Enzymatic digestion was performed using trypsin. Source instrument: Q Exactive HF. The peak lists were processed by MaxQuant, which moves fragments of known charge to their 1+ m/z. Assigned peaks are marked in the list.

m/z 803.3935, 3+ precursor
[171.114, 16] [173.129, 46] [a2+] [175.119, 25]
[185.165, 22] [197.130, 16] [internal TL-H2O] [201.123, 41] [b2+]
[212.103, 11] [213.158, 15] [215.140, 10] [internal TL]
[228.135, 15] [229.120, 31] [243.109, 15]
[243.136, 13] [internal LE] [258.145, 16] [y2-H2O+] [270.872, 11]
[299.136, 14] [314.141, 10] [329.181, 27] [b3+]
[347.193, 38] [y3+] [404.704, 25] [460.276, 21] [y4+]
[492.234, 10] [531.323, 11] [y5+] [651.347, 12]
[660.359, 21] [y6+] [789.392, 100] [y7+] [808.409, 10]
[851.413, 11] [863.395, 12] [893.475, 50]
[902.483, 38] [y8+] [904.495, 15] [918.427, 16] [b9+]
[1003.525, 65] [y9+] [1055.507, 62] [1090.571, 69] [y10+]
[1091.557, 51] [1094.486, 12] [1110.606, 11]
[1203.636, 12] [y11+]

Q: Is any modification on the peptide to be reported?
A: No reportable modification.

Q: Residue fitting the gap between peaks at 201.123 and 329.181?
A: The spacing of 128.058 matches glutamine (Q), whose residue mass is 128.059.

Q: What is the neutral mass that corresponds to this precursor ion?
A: From (m/z − 1.00728) × 3 we get 2407.159 Da.

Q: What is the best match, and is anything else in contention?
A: SLQADTSNTDTALSTLEEALAEK (0.99)

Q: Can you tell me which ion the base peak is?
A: mz=789.392; ion=y7+; description=the last 7 residues (EEALAEK), charge 1+

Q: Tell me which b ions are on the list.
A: b2, b3 and b9.

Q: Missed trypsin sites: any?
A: No.

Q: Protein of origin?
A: ELKS/Rab6-interacting/CAST family member 1 isoform X1 (erc1b, A0A8M9Q0Z2), residues 608 to 630.